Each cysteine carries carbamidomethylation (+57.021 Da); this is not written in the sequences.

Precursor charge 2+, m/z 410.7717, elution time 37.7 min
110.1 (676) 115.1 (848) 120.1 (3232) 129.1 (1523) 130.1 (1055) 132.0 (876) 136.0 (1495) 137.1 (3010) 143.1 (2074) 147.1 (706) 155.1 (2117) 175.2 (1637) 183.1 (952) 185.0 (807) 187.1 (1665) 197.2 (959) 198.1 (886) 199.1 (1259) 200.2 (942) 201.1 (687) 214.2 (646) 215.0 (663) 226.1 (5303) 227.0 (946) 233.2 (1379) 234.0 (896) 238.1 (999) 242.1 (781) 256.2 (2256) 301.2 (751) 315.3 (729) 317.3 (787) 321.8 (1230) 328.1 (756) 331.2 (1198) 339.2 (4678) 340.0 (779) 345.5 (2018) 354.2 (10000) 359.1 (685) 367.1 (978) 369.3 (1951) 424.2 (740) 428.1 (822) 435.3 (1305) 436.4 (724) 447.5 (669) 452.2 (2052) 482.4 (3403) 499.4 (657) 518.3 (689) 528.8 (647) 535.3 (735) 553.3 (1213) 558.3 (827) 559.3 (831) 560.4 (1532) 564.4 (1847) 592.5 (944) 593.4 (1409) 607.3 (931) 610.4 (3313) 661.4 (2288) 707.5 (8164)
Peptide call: IPQILTK[+8.0142], probability 99%
Modifications: a heavy SILAC label on K7
Explained intensity: 43%
Bonds covered: 6 of 6
Protein's organism: Homo sapiens
Observed mass: 819.529 Da
Stretches of unproven order: none
Peak assignments: y6^2+ 354.2, y6 707.5, b3 339.2, y4 482.4, y5 610.4, y1-18 137.1, y2 256.2, y1 155.1, b4 452.2, y3 369.3, y5-17 593.4, b4-17 435.3, a2 183.1

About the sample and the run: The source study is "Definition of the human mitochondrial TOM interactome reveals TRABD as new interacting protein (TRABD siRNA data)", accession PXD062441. The biological source of the sample is Homo sapiens. Recorded for this sample: strain: HEK293 Flp-In T-REx; material: whole cell lysate; medium: SILAC DMEM high glucose with 10% dialyzed FBS; time: 72 h after siRNA transfection; silac mix: TRABD siRNA versus non-targeting siRNA. Digestion enzyme: trypsin. How were the spectra acquired? On Orbitrap Ascend, using HCD. Fragment masses are of low resolution, good to about 0.5 m/z.